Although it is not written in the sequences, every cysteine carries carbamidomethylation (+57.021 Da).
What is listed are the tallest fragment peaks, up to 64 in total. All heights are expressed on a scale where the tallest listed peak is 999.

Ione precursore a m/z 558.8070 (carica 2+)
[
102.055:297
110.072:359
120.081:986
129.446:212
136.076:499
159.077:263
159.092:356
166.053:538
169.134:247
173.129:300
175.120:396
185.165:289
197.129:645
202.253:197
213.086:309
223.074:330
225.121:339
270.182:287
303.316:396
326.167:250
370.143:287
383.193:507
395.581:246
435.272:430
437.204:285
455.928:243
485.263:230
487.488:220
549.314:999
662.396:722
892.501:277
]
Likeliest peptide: [-17.0265]-QIETINFLR (0.99)
Share of listed intensity explained: 47%; Bonds covered: 5 of 8; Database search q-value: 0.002; Neutral mass: 1115.599 Da; Stretches of unproven order: Q1-I2, E3-T4, F7-L8
Ion assignments: immonium E at 102.055; immonium F at 120.081; y1 at 175.120; a2 at 197.129; b2 at 225.121; a3 at 326.167; y3 at 435.272; b4-H2O at 437.204; y4 at 549.314; y5 at 662.396; y7 at 892.501

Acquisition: Digestion: trypsin. Fragmentation was done with HCD.